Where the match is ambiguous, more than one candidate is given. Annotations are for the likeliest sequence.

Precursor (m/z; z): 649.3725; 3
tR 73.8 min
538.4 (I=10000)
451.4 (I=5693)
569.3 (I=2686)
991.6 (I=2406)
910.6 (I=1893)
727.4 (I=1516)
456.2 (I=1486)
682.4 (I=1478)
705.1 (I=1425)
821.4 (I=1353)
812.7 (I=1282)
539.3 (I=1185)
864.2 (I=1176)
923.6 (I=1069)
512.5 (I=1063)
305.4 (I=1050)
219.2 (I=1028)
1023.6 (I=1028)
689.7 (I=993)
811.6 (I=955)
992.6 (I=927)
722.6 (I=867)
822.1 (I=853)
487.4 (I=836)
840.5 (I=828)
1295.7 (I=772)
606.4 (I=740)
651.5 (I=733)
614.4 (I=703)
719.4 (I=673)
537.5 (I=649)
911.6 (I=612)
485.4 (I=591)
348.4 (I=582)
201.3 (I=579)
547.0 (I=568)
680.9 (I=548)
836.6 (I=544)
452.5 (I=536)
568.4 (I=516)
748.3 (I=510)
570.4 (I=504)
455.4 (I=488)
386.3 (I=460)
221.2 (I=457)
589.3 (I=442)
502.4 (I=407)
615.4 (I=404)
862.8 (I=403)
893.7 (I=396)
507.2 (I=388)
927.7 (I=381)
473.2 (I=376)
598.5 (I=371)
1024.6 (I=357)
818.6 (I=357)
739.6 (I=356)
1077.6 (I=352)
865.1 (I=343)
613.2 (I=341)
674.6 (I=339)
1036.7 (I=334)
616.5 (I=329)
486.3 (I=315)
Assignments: {"y(2)": 538.4, "y(1)": 451.4, "b(2)": 569.3, "b(5)": 910.6, "b(1)": 456.2, "b(3)": 682.4, "b(10)(2+)": 705.1, "y(2) isotope": 539.3, "y(6)": 923.6, "b(6)(2+)": 512.5, "b(6)": 1023.6, "y(10)(2+)": 689.7, "b(4)": 811.6, "y(4)": 722.6, "b(9)": 1295.7, "y(3)": 651.5, "b(5) isotope": 911.6, "b(7)-18(2+)": 547.0, "y(5)": 836.6, "y(1) isotope": 452.5, "y(8)(2+)": 568.4, "b(2) isotope": 570.4, "b(6) isotope": 1024.6, "y(5)-18": 818.6, "b(11)-18(2+)": 739.6, "y(7)": 1036.7}
Candidates:
  [+304.2054]-C[+47.9847]IIEVLSNALSK[+304.2054]: 90%
Modifications: an iTRAQ 8-plex tag on the N-terminus, trioxidation on C1 and an iTRAQ 8-plex tag on K12
Protein match: Secretogranin-1 (Chgb, O35314)
Residues: 36-47

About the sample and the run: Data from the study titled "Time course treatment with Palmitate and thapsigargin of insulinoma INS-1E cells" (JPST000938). The sample material stems from Rattus rattus. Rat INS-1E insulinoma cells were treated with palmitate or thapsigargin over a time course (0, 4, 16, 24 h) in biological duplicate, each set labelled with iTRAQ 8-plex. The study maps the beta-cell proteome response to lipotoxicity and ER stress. Cleavage enzyme: trypsin. MS/MS on LTQ Orbitrap Velos, fragmentation by CID. MS2 resolution: low (0.5 m/z tolerance).